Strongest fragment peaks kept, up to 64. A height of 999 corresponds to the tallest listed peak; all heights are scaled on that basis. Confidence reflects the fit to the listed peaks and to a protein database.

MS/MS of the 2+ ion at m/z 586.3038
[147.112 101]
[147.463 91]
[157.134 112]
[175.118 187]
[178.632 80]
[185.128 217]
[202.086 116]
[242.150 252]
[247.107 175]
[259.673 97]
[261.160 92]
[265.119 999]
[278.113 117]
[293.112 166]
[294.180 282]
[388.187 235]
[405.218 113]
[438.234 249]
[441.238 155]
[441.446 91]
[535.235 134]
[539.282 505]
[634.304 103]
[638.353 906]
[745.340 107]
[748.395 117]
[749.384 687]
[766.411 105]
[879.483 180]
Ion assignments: 265.119 a2, 638.353 y6, 749.384 y7-NH3, 539.282 y5, 294.180 y2, 242.150 int LQ, 438.234 y4, 388.187 b3-H2O, 879.483 y8, 293.112 b2, 748.395 y7-H2O, 766.411 y7, 147.112 y1
Suggested sequence: EYLQVTGSFK [secure, 99%]
Chemical formula: C54H82N12O17 | Monoisotopic mass: 1170.5921 Da | Matched intensity: 71% | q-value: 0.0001 | Species: Caenorhabditis elegans | Precursor neutral mass: 1170.593 Da | Order not fixed by the main ion series: E1-Y2, G7-S8

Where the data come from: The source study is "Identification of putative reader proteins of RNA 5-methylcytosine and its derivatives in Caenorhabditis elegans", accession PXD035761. The sample is from Caenorhabditis elegans. Sample conditions: material: whole worm lysate, RNA bait pulldown; time: gravid adult; medium: NGM plates with E. coli HB101. The protease used was trypsin. Instrument | Q Exactive. Fragments with a clear isotope pattern were recalculated as singly charged ions.